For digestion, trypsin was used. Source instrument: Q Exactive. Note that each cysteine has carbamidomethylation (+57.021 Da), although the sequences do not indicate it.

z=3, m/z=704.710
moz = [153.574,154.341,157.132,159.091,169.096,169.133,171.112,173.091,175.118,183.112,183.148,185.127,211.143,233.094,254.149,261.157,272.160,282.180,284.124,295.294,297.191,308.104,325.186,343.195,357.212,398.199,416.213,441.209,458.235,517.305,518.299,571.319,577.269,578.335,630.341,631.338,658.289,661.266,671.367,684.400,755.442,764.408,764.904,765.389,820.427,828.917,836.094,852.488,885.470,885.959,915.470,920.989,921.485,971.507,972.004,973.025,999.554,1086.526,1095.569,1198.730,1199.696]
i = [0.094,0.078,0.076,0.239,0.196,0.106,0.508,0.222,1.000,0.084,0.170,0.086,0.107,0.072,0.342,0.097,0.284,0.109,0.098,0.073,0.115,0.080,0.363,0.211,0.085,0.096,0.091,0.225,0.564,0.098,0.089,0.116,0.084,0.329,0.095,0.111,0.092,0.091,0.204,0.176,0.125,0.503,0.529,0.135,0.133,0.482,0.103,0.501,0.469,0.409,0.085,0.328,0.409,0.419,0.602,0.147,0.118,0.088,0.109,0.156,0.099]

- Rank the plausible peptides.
  AVTAIEWADRFPALLPADR
Probability: 99%

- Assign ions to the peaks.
  175.118 y1 +R; 458.235 y4 +PAD; 571.319 y5 +L; 684.400 y6 +L; 755.442 y7 +A; 852.488 y8 +P; 999.554 y9 +F; 578.335 y10^2+ +R; 671.367 y12^2+ +AD; 764.408 y13^2+ +W; 828.917 y14^2+ +E; 885.470 y15^2+ +I; 920.989 y16^2+ +A; 971.507 y17^2+ +T; 171.112 b2 +AV; 272.160 b3 +T; 343.195 b4 +A; 441.209 y4-NH3; 820.427 y14-NH3^2+; 254.149 b3-H2O; 325.186 b4-H2O; 1095.569 b10-H2O; 157.132 internal AI-CO; 169.096 internal PA; 173.091 internal TA; 183.148 internal LP-CO; 185.127 internal AI; 211.143 internal LP; 282.180 internal PAL; 284.124 internal PAD; 159.091 Imm-W; 764.904 y13^2+ 13C; 921.485 y16^2+ 13C; 972.004 y17^2+ 13C

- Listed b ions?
  b2, b3 and b4.

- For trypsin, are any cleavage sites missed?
  After R10; 1 in total.